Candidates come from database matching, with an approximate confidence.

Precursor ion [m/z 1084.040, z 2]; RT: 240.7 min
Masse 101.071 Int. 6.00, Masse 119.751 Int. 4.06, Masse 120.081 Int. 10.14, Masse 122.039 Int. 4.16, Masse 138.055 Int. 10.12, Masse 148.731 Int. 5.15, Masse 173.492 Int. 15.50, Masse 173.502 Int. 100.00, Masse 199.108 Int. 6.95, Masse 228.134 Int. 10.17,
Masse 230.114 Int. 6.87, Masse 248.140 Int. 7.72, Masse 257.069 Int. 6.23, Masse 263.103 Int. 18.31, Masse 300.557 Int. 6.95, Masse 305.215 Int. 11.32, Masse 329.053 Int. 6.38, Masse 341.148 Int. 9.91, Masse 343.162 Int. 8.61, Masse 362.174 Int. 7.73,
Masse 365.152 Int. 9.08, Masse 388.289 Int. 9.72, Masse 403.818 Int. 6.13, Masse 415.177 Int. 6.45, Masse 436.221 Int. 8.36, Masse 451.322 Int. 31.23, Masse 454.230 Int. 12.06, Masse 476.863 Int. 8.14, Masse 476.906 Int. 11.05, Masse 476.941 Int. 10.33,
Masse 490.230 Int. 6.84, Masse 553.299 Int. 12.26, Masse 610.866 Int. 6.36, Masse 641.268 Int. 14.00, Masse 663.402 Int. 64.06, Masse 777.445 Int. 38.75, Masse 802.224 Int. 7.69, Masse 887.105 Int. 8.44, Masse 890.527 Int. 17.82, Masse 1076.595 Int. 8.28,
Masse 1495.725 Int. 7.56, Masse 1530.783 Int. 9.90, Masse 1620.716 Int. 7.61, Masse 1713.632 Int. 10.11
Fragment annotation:
101.071  Imm-Q
120.081  Imm-F
263.103  b(2)
305.215  whole tag
341.148  PEN internal
343.162  DVQ internal
362.174  b(3)
415.177  NNW internal
451.322  y(1)
490.230  b(4)
641.268  PENNW internal
663.402  y(3)
777.445  y(4)
890.527  y(5)
1076.595  y(6)
1530.783  y(10)
Possible peptides:
1) FDVQFPENNWINPDK[TMTpro] (prob. 99%)
PTMs: a TMTpro tag on K15
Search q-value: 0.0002
Taxon: Mus musculus
Measured neutral mass: 2166.065 Da
Residues the ladder does not order: F1-D2, P6-N9, P13-D14

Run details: Derived from Mus musculus. Digestion enzyme: trypsin. These are HCD spectra acquired on Orbitrap Fusion.